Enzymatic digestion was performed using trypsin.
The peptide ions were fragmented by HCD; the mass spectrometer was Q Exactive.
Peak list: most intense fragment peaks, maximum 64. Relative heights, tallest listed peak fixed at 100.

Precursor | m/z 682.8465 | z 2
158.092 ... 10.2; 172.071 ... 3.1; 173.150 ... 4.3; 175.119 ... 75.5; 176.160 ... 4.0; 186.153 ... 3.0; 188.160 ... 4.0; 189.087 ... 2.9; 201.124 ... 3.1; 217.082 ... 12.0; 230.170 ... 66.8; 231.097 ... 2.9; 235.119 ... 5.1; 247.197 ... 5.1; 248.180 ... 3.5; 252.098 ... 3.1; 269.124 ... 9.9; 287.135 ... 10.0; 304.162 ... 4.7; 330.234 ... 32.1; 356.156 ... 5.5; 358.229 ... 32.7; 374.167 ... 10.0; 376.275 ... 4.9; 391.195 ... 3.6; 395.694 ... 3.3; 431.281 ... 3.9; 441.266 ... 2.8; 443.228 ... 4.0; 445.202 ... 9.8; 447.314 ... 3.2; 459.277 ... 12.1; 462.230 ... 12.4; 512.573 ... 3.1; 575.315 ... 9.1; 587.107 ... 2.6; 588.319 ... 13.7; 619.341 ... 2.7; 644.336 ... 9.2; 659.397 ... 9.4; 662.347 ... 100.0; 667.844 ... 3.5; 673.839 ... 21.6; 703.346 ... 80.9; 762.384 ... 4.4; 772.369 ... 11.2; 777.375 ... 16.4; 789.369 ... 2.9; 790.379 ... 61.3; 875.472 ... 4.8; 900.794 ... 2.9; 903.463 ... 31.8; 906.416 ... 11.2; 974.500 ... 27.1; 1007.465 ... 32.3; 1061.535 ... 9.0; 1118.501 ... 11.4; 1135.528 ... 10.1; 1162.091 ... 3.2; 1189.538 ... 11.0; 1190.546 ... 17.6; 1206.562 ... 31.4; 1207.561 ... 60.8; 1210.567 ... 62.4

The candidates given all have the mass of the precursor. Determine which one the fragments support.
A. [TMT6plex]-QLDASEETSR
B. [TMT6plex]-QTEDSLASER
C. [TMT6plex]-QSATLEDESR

[TMT6plex]-QTEDSLASER, option B.

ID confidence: high
Identified fragments: {"y1": 175.119, "y2": 304.162, "y3": 391.195, "y4": 462.230, "y5": 575.315, "y6": 662.347, "y7": 777.375, "y8": 906.416, "y9": 1007.465, "b1": 358.229, "b2": 459.277, "b3": 588.319, "b4": 703.346, "b5": 790.379, "b6": 903.463, "b7": 974.500, "b8": 1061.535, "y1-NH3": 158.092, "y2-NH3": 287.135, "y3-NH3": 374.167, "y4-NH3": 445.202, "y6-H2O": 644.336, "b2-H2O": 441.266, "b5-H2O": 772.369, "a1": 330.234, "a2": 431.281, "a5": 762.384, "a6": 875.472, "precursor-H2O++": 673.839, "internal SE-CO": 189.087, "internal SL": 201.124, "internal SE": 217.082, "internal TE": 231.097, "whole tag": 230.170}